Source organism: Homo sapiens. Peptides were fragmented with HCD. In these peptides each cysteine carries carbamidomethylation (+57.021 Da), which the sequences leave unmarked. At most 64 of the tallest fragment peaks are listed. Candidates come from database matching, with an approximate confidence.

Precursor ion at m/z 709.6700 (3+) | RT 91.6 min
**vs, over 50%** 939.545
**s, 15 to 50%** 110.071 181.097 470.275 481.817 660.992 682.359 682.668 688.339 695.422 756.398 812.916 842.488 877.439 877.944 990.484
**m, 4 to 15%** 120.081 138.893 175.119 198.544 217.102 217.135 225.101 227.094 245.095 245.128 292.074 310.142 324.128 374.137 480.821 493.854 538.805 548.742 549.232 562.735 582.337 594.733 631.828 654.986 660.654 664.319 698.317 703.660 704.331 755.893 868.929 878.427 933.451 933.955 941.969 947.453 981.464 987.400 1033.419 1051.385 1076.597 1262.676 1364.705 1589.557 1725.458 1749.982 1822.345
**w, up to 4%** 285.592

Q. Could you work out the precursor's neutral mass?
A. With 1.00728 as the proton mass, (m/z − 1.00728) × 3 = 2125.988 Da.

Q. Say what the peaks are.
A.
y1 +R 175.119
y4 +FFI 582.337
y5 +L 695.422
y6 +F 842.488
y7 +P 939.545
y7++ 470.275
y8 +H 1076.597
y8++ 538.805
y10 +AD 1262.676
y11++ +T 682.359
y12++ +F 755.893
y13++ +N 812.916
y14++ +E 877.439
y16++ +PE 990.484
y16+++ 660.654
b2 +M[+15.9949]P 245.095
b3 +E 374.137
b10++ 594.733
y14-NH3++ 868.929
y15-NH3++ 933.451
b2-CH4SO 181.097
b3-CH4SO 310.142
b9-CH4SO 987.400
a2 217.102
precursor-CH4SO+++ 688.339
precursor-H2O+++ 703.660
int. PF-CO 217.135
int. PF 245.128
int. ADH 324.128
imm(H) 110.071
imm(F) 120.081
y16+++ 13C 660.992
y12++ 13C 756.398
y14++ 13C 877.944
y15-NH3++ 13C 933.955

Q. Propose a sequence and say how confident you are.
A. M[+15.9949]PEENFTADHPFLFFIR (very strong, 99%)